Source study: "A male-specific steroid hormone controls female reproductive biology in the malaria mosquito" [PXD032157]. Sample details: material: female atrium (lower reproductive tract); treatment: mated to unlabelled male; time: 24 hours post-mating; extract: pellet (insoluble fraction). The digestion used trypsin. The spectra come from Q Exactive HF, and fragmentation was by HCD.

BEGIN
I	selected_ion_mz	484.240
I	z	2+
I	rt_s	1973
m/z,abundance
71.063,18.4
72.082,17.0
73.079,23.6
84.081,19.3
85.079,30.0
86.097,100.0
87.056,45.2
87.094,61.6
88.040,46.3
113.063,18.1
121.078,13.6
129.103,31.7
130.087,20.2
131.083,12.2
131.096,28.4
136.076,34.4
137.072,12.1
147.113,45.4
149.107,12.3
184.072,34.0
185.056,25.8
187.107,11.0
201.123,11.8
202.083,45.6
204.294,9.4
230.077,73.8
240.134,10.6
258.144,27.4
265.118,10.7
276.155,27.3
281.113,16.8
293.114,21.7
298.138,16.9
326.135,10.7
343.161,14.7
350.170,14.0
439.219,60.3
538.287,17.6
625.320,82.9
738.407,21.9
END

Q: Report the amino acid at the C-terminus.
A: K, lysine.

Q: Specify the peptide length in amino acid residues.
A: 8 amino acid residues.

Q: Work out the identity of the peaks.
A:
- 147.113: y1 +K
- 276.155: y2 +E
- 439.219: y3 +Y
- 538.287: y4 +V
- 625.320: y5 +S
- 738.407: y6 +I
- 230.077: b2 +ND
- 343.161: b3 +I
- 129.103: y1-H2O
- 130.087: y1-NH3
- 258.144: y2-H2O
- 326.135: b3-NH3
- 87.056: a1
- 202.083: a2
- 187.107: internal-SV
- 201.123: internal-IS
- 265.118: internal-YE-CO
- 293.114: internal-YE
- 350.170: internal-SVY
- 72.082: immonium V
- 84.081: immonium K-NH3
- 86.097: immonium L/I
- 88.040: immonium D
- 136.076: immonium Y

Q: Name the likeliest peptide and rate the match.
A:
  NDISVYEK	99%